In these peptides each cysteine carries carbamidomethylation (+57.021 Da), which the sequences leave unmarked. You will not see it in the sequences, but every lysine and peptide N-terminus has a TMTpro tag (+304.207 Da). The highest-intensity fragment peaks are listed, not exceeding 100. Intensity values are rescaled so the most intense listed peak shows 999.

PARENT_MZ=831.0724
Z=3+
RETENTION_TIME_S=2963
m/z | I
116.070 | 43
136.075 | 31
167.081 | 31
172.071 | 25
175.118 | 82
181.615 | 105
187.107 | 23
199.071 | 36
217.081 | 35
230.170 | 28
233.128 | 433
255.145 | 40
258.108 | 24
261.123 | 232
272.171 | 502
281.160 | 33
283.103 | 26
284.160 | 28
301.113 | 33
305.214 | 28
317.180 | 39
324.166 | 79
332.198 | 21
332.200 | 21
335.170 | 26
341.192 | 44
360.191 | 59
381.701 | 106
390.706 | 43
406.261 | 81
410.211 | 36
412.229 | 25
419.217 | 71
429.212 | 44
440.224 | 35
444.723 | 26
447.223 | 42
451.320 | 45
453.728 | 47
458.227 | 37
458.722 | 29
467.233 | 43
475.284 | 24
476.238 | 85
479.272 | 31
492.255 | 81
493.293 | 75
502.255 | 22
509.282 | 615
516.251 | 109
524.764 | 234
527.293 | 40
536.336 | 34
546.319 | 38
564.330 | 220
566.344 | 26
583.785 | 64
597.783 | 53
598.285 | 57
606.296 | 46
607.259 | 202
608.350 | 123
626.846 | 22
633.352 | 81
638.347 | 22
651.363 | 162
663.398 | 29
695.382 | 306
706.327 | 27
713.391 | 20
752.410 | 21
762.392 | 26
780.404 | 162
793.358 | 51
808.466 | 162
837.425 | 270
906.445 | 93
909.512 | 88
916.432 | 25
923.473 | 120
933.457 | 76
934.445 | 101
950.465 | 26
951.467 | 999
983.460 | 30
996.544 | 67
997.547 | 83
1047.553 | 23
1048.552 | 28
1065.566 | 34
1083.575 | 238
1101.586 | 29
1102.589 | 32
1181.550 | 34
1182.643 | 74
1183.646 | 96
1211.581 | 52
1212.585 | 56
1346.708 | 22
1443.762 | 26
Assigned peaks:
175.118	y1 +R
272.171	y2 +P
607.259	y5 +PAS[Phospho]
706.327	y6 +V
793.358	y7 +S
906.445	y8 +L
453.728	y8(2+)
1181.550	y11 +SST
406.261	b1 +T
493.293	b2 +S
564.330	b3 +A
651.363	b4 +S
780.404	b5 +E
837.425	b6 +G
951.467	b7 +N
1211.581	b9 +PY
255.145	y2-17
341.192	y3-98
412.229	y4-98
509.282	y5-98
608.350	y6-98
695.382	y7-98
808.466	y8-98
444.723	y8-18(2+)
909.512	y9-98
996.544	y10-98
1083.575	y11-98
1182.643	y12-98
475.284	b2-18
546.319	b3-18
633.352	b4-18
762.392	b5-18
933.457	b7-18
934.445	b7-17
536.336	a3
752.410	a5
923.473	a7
172.071	int GN
187.107	int VS
199.071	int SE-18
217.081	int SE
233.128	int PY-28
261.123	int PY
283.103	int EGN-18
284.160	int SVP
301.113	int EGN
360.191	int PYV
447.223	int PYVS
136.075	imm. Y
305.214	cleaved tag
997.547	y10-98 isotope
1183.646	y12-98 isotope
1212.585	b9 isotope
Proposed peptide: TSASEGNPYVSSTLSVPAS[Phospho]PR
Probability correct: 99%
PTMs: phosphorylation on S19
Calculated mass: 2490.1964 Da
Explained intensity: 76%
Backbone bonds with an ion: 15 of 20
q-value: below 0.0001
Species: Homo sapiens
Measured neutral mass: 2490.195 Da
Order not shown by the fragments: P8-Y9, S11-T13, P17-S19

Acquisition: The origin of the sample is Homo sapiens. Proteolysis was carried out with trypsin. Instrument: Orbitrap Eclipse, HCD.